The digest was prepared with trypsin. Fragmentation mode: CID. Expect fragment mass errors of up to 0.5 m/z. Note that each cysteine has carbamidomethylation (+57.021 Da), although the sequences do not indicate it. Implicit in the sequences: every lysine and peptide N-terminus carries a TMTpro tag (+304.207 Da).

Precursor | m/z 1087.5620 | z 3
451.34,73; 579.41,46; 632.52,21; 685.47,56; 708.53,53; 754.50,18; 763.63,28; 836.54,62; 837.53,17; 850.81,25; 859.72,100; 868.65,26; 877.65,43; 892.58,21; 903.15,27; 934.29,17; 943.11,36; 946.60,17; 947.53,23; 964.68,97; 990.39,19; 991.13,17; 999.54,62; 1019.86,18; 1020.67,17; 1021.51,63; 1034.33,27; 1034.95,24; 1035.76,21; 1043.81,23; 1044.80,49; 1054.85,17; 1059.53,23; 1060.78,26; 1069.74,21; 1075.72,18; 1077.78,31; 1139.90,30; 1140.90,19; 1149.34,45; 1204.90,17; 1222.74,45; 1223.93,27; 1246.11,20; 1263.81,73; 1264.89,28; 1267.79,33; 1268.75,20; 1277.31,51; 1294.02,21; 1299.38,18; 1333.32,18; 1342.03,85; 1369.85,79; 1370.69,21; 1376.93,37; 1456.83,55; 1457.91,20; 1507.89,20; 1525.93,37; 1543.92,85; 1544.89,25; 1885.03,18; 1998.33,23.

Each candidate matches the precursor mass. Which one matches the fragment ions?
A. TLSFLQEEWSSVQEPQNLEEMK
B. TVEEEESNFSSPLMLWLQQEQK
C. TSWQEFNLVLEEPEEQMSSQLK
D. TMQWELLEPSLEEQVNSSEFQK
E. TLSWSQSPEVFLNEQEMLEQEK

B, which is TVEEEESNFSSPLMLWLQQEQK.

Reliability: 0.99
What each peak is: y(1) (451.34); y(2) (579.41); y(7)++ (632.52); b(9)++ (685.47); y(3) (708.53); y(9)++ (754.50); b(4) or b(11)-H2O++ (763.63); y(4) (836.54); y(4) isotope (837.53); y(11)-H2O++ (850.81); y(11)++ (859.72); b(13)-H2O++ (868.65); b(13)++ (877.65); b(5) (892.58); y(12)++ (903.15); b(14)-H2O++ (934.29); b(14)++ (943.11); y(13)++ (946.60); y(5) (964.68); b(15)++ (999.54); b(6) (1021.51); y(6)-NH3 (1060.78); y(6) (1077.78); b(17)++ (1149.34); b(8) (1222.74); b(8) isotope (1223.93); y(7) (1263.81); y(7) isotope (1264.89); b(19)++ (1277.31); b(20)++ (1342.03); b(9) (1369.85); b(9) isotope (1370.69); y(8) (1376.93); b(10) (1456.83); b(10) isotope (1457.91); y(9) (1507.89); b(11) (1543.92); b(11) isotope (1544.89); b(14) (1885.03)